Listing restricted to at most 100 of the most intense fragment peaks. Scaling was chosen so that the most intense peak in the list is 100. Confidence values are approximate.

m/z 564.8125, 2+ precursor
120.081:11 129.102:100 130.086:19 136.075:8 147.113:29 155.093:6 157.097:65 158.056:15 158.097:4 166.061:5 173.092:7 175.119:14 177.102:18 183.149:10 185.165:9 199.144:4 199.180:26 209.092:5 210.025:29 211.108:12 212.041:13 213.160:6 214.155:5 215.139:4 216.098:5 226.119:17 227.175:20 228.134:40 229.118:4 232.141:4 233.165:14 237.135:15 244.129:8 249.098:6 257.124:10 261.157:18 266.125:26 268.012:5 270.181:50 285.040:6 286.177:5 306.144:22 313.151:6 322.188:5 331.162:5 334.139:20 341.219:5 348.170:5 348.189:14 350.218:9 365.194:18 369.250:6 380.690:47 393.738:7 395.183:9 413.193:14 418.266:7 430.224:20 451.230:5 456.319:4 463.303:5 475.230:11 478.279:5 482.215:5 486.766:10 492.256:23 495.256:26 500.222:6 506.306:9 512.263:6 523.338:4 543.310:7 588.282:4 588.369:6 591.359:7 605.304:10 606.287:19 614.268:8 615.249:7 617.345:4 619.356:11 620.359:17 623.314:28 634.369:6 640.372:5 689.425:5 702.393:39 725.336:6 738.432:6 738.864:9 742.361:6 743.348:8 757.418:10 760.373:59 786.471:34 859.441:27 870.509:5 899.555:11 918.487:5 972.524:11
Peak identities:
120.081 imm. F
129.102 a1
130.086 y1-NH3
147.113 y1
157.097 b1
185.165 internal LV-CO
213.160 internal LV
237.135 internal VH
244.129 y2-NH3
261.157 y2
266.125 internal HQ
270.181 b2
331.162 y3-NH3
348.189 y3
350.218 internal LVH
365.194 internal VHQ
369.250 b3
380.690 y6++
413.193 internal HQF
430.224 y7++
478.279 internal LVHQ
486.766 y8++
495.256 y4
500.222 internal HQFS
506.306 b4
512.263 internal VHQF
605.304 y5-H2O
606.287 y5-NH3
617.345 b5-NH3
623.314 y5
634.369 b5
742.361 y6-H2O
743.348 y6-NH3
760.373 y6
859.441 y7
972.524 y8
Matches:
1) (carb)-LLVHQFSNK (0.99)
Modifications: carbamylation on the N-terminus
Chemical formula: C51H81N15O14
Error: +1.5 ppm
Bond coverage: 8 of 8
From protein: Nipped-B-like protein (NIPBL, Q6KC79)
Position in protein: 1591-1599
Organism: Homo sapiens
Measured neutral mass: 1127.610 Da
Residues the ladder does not order: none

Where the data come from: The material is from Homo sapiens. Protease for the digest: trypsin. Spectra were acquired by HCD fragmentation.